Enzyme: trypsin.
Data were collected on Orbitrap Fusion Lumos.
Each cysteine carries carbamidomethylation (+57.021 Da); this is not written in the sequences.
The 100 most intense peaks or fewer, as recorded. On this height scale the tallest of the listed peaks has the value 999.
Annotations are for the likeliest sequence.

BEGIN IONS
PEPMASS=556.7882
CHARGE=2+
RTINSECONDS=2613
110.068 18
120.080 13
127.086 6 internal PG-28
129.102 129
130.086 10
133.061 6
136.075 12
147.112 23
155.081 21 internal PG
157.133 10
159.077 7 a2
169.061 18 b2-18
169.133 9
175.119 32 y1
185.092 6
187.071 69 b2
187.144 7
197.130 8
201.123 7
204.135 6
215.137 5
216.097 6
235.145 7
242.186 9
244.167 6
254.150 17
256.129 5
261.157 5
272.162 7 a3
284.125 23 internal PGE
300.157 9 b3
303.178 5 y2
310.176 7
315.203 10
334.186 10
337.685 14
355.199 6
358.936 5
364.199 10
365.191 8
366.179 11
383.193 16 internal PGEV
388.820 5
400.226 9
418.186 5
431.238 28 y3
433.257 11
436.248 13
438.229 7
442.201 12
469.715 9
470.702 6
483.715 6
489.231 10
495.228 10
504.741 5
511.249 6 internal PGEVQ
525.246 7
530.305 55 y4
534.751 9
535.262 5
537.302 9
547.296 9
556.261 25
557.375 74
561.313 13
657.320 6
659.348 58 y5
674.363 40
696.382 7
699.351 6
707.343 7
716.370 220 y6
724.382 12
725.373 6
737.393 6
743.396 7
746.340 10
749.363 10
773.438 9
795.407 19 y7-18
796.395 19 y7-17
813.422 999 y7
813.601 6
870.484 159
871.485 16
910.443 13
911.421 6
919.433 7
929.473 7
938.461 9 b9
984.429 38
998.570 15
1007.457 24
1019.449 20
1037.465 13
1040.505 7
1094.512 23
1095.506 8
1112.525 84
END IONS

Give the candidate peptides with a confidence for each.
EGIPGEVQQR
Estimated probability: 99%
Alternative assignments: none found

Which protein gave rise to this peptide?
Uncharacterized protein (g.21578, A0A1B6FDN6, Cuerna arida), residues 172 to 181 (not unique: other genes encoding it, 4).